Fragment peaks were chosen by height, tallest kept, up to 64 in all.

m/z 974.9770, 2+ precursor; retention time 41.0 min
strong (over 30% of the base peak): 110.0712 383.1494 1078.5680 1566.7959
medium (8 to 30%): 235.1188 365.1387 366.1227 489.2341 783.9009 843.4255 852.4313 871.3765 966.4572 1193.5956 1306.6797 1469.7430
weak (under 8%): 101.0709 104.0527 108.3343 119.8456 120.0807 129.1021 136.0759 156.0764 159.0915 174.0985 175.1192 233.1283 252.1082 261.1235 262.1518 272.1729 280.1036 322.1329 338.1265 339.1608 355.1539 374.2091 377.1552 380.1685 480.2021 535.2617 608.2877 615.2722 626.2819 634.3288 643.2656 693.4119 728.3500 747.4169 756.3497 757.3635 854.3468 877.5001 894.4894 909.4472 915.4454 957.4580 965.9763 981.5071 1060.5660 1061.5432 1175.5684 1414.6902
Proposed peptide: MNHPYLDPSFLVSWSR
Match probability: 99%
Not ruled out: -
Molecular formula: C90H129N23O24S
Calculated monoisotopic mass: 1947.9302 Da
Precursor error: +4.8 ppm
Bond coverage: 14 of 15
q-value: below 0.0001
Protein match: oligopeptidase A (Amuc_2167, B2UPU6)
Location: 1-16
Organism: Akkermansia muciniphila
Neutral mass: 1947.939 Da
Order not shown by the fragments: S13-W14
Identified fragments: 175.12 is y1 +R | 262.15 is y2 +S | 535.26 is y4 +SW | 634.33 is y5 +V | 747.42 is y6 +L | 894.49 is y7 +F | 981.51 is y8 +S | 1078.57 is y9 +P | 1193.60 is y10 +D | 1306.68 is y11 +L | 1469.74 is y12 +Y | 1566.80 is y13 +P | 783.90 is y13++ | 852.43 is y14++ +H | 909.45 is y15++ +N | 383.15 is b3 +MNH | 480.20 is b4 +P | 643.27 is b5 +Y | 756.35 is b6 +L | 871.38 is b7 +D | 1414.69 is b12 | 1060.57 is y9-H2O | 1061.54 is y9-NH3 | 843.43 is y14-H2O++ | 365.14 is b3-H2O | 366.12 is b3-NH3 | 854.35 is b7-NH3 | 355.15 is a3 | 615.27 is a5 | 728.35 is a6 | 966.46 is parent-NH3++ | 233.13 is internal PY-CO | 235.12 is internal HP | 252.11 is internal NH | 261.12 is internal PY | 374.21 is internal PYL | 489.23 is internal PYLD | 104.05 is Imm-M | 110.07 is Imm-H | 120.08 is Imm-F | 136.08 is Imm-Y | 159.09 is Imm-W

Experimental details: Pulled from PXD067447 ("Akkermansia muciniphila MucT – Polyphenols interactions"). The sample was taken from Akkermansia muciniphila ATCC BAA-835. The sample: strain: MucT (ATCC BAA-835); material: cells; medium: basal medium; treatment: vehicle control; time: 21 h. Proteolysis: trypsin. The spectra come from Orbitrap Exploris 480, and fragmentation was by HCD.